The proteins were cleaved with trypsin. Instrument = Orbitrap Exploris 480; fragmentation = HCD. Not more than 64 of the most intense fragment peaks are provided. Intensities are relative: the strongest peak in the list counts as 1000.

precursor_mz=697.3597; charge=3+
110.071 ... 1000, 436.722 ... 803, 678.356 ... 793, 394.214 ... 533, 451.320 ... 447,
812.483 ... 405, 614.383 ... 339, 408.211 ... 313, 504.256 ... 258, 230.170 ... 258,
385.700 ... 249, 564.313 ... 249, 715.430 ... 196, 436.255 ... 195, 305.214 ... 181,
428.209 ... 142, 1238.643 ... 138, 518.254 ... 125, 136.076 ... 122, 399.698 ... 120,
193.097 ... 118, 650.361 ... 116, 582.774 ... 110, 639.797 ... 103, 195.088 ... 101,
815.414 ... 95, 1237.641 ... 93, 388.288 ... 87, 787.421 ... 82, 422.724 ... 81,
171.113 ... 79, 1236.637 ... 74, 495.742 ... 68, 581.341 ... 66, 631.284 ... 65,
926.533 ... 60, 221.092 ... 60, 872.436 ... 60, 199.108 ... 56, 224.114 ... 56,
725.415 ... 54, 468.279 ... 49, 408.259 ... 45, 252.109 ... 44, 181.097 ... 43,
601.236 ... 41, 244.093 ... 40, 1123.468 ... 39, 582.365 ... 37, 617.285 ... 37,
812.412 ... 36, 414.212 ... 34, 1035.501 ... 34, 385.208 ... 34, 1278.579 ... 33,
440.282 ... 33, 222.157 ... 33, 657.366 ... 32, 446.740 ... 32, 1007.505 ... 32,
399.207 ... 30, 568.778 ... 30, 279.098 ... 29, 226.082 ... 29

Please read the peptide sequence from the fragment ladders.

At charge 3+, a precursor m/z of 697.3597 gives a neutral mass of 2089.057 Da.

The y ladder begins at 19.018 (water plus a proton) and is read from the C-terminus:
y1 451.320: +432.302 = K(+304.21)
y2 614.383: +163.063 = Y
y3 715.430: +101.047 = T
y4 812.483: +97.053 = P
y5 926.533: +114.050 = N
Last y ion to MH+: 1163.53 = an open gap

Stepping through the b ions from the N-terminus, beginning from a proton (1.007):
b1 436.255: +435.248 = M with the terminal +304.21
b2 564.313: +128.058 = Q
b3 678.356: +114.043 = N
b4 815.414: +137.058 = H
b5 872.436: +57.022 = G
b6 1035.501: +163.065 = Y
b8 1278.579: +243.078 = possibly D + Q, or E + N (order not shown)

Across the two ladders, b 1035.501 to the complement of y 926.533: 129.04 = E

Peptide match [+304.2071]-MQNHGYENPTYK[+304.2071]; calc. mass 2089.055 Da.

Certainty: 99%
Peak annotations: 110.071: Imm-H | 436.722: b5²⁺ | 678.356: b3 | 451.320: y1 | 812.483: y4 | 614.383: y2 | 408.211: b4²⁺ | 564.313: b2 | 715.430: y3 | 436.255: b1 | 305.214: cleaved tag | 428.209: b5-NH3²⁺ | 518.254: b6²⁺ | 136.076: Imm-Y | 399.698: b4-NH3²⁺ | 193.097: GY-CO internal | 650.361: a3 | 582.774: b7²⁺ | 639.797: b8²⁺ | 195.088: HG internal | 815.414: b4 | 787.421: a4 | 171.113: PT-CO internal | 631.284: b8-NH3²⁺ | 926.533: y5 | 221.092: GY internal | 872.436: b5 | 199.108: PT internal | 224.114: NH-CO internal | 408.259: a1 | 252.109: NH internal | 181.097: PT-H2O internal | 244.093: EN internal | 1035.501: b6 | 1278.579: b8 | 1007.505: a6 | 399.207: b4-H2O²⁺ | 226.082: EN-H2O internal